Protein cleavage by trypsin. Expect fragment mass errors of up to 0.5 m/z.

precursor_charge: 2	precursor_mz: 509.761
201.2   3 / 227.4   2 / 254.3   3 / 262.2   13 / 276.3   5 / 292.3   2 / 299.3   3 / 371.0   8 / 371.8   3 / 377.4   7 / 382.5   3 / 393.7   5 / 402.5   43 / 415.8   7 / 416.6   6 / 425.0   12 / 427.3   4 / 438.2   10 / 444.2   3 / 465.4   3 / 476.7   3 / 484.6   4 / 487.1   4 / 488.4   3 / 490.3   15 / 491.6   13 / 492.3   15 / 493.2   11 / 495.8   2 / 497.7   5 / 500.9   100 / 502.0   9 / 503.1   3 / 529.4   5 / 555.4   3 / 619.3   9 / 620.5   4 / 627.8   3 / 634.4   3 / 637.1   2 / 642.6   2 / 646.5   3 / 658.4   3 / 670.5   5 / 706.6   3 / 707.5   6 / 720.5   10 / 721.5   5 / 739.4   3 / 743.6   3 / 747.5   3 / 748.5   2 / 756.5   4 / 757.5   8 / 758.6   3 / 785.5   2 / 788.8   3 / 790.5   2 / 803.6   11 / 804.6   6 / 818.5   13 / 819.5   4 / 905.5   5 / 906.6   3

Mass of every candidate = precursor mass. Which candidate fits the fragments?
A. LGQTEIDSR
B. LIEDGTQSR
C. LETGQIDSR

A; LGQTEIDSR.

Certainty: almost certain, 99%
Peak labels: 262.2 y2, 299.3 b3, 425.0 y7^2, 490.3 y4, 500.9 prec-H2O^2, 529.4 b5, 619.3 y5, 620.5 y5 isotope, 642.6 b6, 720.5 y6, 721.5 y6 isotope, 739.4 b7-H2O, 757.5 b7, 758.6 b7 isotope, 905.5 y8, 906.6 y8 isotope